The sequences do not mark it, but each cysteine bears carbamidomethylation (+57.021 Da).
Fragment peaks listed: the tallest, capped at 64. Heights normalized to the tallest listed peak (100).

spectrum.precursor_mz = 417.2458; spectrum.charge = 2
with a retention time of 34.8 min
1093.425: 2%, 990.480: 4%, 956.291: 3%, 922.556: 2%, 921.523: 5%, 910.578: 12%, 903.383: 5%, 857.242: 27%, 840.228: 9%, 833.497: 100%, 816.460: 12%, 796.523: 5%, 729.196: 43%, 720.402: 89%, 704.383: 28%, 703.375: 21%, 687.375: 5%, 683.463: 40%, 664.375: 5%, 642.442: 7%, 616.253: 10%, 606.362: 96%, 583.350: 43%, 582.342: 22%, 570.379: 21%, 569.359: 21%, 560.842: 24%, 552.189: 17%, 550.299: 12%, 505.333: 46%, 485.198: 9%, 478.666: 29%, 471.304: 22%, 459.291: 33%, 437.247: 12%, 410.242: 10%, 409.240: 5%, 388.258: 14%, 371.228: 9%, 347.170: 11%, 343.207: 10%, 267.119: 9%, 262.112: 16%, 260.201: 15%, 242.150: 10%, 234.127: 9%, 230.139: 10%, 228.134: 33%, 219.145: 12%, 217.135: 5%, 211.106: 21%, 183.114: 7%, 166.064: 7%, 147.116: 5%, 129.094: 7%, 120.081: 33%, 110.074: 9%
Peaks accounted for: 147.12 y1 | 260.20 y2 | 388.26 y3 | 459.29 y4 | 606.36 y5 | 720.40 y6 | 228.13 b2 | 687.38 b6 | 371.23 y3-NH3 | 703.38 y6-NH3 | 211.11 b2-NH3 | 833.50 prec | 347.17 FAQ internal | 120.08 imm. F
Shortlist:
1. LNFAQLK [high]
Mods: none
Calculated mass: 832.4807 Da
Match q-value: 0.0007
Stretches of unproven order: none
Likely interfering peptide: LQVNILVKPAR, charge 3, m/z 417.60; its peaks: 242.15 b2 | 343.21 y3 | 471.30 y4 | 570.38 y5 | 683.46 y6 | 910.58 y8

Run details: Digestion: trypsin.